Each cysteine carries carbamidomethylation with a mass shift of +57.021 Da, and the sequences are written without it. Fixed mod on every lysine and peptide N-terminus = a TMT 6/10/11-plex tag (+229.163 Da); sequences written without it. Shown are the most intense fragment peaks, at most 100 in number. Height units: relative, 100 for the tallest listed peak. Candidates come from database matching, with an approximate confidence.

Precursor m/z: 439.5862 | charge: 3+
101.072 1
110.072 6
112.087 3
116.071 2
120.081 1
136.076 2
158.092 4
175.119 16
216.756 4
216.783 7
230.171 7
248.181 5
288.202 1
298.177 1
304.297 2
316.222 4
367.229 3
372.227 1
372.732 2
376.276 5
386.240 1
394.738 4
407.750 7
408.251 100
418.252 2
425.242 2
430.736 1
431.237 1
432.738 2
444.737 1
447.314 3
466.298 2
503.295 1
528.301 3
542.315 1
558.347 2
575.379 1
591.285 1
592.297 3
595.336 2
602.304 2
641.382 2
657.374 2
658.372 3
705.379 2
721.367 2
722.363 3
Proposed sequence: HVEM(+15.99)QAK [90%]
Formula: C51[13C]8H99N13[15N]2O16S | Precursor mass error: +3.3 ppm | Backbone bonds with an ion: 6 of 6 | Protein: Laminin subunit alpha 3 (Lama3, A0A1B0GWM3) | Position in protein: 1861-1867 | Taxon: Rattus norvegicus | Neutral mass: 1315.737 Da
Marked peaks: Imm-Q at 101.07, Imm-H at 110.07, cleaved tag at 230.17, b(3)^2 at 298.18, b(1) at 367.23, y(1) at 376.28, prec-CH4SO^3 at 418.25, y(2) at 447.31, b(2) at 466.30, y(3)-NH3 at 558.35, y(3) at 575.38, b(3) at 595.34, y(4)-NH3 at 705.38

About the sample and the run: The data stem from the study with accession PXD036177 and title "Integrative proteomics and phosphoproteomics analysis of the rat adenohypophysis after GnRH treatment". Sample organism: Rattus norvegicus. Experimental condition: material: adenohypophysis; multiplexed conditions: negative control and GnRH (gonadorelin) treated. Digestion: trypsin. Fragmentation: HCD; instrument: Q Exactive HF.